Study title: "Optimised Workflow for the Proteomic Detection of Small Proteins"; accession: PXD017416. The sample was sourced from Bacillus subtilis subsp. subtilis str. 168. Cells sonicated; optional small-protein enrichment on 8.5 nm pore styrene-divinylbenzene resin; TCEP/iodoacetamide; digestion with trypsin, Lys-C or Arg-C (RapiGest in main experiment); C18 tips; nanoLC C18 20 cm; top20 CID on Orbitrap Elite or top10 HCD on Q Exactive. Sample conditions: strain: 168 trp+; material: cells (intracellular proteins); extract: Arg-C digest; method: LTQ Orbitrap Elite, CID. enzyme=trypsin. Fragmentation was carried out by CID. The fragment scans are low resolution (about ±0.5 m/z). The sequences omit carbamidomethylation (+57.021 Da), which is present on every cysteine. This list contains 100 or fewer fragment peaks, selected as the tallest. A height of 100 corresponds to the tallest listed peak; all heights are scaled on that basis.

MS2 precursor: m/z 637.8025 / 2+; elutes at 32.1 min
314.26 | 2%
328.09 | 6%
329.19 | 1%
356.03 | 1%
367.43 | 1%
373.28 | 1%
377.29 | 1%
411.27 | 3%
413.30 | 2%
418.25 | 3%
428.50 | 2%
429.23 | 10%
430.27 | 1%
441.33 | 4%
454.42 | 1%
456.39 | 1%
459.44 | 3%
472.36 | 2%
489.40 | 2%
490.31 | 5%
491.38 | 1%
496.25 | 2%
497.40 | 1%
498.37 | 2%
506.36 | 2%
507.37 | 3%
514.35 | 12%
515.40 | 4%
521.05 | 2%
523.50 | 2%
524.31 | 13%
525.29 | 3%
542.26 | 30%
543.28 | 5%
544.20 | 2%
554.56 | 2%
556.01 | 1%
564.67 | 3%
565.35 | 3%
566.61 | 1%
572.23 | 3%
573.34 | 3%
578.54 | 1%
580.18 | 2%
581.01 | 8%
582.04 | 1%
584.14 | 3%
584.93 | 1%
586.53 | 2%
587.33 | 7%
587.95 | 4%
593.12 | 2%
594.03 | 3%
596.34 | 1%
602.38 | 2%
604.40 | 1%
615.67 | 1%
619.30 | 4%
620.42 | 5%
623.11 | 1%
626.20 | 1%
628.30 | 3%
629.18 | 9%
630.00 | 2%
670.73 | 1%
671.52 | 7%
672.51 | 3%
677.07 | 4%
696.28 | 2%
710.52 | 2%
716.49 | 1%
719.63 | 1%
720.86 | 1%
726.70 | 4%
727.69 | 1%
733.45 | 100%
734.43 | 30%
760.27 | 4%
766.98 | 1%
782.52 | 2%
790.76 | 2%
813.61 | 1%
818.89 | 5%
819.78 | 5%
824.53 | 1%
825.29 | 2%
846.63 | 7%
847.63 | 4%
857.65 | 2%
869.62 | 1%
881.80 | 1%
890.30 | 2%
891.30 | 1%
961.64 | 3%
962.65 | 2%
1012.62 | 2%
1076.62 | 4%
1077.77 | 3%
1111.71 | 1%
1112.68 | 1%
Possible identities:
- TPDDIPAFNRE, probability 0.99
Monoisotopic mass: 1273.5939 Da
Matched intensity: 58%
Bond coverage: 7 of 10
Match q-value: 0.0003
Organism: Bacillus subtilis
Precursor neutral mass: 1273.590 Da
Interpreted peaks:
418.25,y_3
565.35,y_4
733.45,y_6
846.63,y_7
961.64,y_8
1076.62,y_9
587.33,y_10^2+
314.26,b_3
429.23,b_4
542.26,b_5
411.27,b_4-H2O
524.31,b_5-H2O
514.35,a_5
629.18,prec-H2O^2+
430.27,b_4 13C
525.29,b_5-H2O 13C
543.28,b_5 13C
734.43,y_6 13C
847.63,y_7 13C
962.65,y_8 13C
1077.77,y_9 13C